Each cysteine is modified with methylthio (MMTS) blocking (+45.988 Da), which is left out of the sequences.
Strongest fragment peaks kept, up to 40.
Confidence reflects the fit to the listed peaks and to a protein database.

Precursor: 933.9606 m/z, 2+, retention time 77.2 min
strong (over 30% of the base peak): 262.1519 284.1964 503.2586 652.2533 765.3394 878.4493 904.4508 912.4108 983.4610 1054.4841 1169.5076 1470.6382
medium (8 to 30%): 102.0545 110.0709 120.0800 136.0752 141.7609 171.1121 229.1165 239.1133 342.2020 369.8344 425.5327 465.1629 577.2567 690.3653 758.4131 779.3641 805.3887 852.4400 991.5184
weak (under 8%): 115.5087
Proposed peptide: GIILDSVDAAFICPGSSR
Match probability: 99%
Formula: C80H131N21O26S2
Monoisotopic mass: 1865.9016 Da
Precursor mass error: +2.7 ppm
Bond coverage: 10 of 17
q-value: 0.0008
Protein: Hemopexin (HPX, P02790)
Neutral mass: 1865.907 Da
Specificity: one end was not made by the enzyme
Matched peaks: imm F 120.0800; b2 171.1121; internal-LD 229.1165; y2 262.1519; b3 284.1964; internal-ILD 342.2020; y5 503.2586; y6 652.2533; y7 765.3394; y8 912.4108; y10 1054.4841; y11 1169.5076; y14 1470.6382

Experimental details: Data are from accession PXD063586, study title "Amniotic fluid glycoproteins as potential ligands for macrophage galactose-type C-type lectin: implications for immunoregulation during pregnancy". Source organism: Homo sapiens. Sample details: material: amniotic fluid. Enzyme: trypsin. Mass spectrometer used: Orbitrap Exploris 480.